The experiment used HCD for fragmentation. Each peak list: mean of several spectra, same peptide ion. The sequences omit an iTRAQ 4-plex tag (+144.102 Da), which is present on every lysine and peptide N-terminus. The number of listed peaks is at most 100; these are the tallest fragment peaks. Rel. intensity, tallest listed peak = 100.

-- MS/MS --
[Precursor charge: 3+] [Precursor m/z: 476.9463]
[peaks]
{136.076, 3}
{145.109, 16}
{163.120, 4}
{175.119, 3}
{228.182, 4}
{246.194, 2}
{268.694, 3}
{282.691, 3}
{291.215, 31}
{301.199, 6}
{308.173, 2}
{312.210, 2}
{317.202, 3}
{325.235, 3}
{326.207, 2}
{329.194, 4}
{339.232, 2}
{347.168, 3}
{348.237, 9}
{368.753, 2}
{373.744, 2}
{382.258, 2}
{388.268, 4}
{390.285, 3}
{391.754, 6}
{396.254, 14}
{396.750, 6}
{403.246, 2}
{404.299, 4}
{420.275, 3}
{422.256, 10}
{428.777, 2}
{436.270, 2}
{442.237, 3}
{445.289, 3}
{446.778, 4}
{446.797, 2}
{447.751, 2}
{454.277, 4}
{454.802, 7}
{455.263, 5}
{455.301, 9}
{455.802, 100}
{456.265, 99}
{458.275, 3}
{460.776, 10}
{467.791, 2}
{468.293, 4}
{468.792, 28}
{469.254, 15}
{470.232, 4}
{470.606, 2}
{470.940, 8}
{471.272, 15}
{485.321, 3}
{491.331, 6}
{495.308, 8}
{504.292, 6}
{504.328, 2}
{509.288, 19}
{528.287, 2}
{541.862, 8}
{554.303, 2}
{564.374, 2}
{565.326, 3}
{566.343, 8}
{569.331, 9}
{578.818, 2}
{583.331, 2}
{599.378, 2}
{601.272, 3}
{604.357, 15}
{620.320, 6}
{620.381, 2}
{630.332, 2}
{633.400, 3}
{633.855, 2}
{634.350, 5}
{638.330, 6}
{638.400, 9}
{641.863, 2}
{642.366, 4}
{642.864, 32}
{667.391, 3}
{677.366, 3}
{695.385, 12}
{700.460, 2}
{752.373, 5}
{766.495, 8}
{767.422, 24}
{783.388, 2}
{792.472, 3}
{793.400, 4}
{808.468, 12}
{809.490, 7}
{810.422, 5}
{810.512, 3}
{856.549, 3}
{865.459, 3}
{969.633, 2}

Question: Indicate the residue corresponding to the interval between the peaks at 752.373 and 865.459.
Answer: Gap 113.086: leucine or isoleucine (L/I), residue mass 113.084.

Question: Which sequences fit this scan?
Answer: FKLNESMK
How sure: 99%

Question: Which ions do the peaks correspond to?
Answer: whole tag (145.109), b2++ (282.691), y1+ (291.215), b3++ (339.232), b4++ (396.254), b4++ isotope (396.750), y2+ (422.256), b5++ (460.776), prec-H2O+++ (470.940), prec-NH3+++ (471.272), b6++ (504.292), y3+ (509.288), b2+ (564.374), y7++ (569.331), y4-H2O+ (620.320), y4+ (638.330), y5+ (752.373), y6+ (865.459)

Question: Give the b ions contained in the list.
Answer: b2, b3, b4, b5 and b6.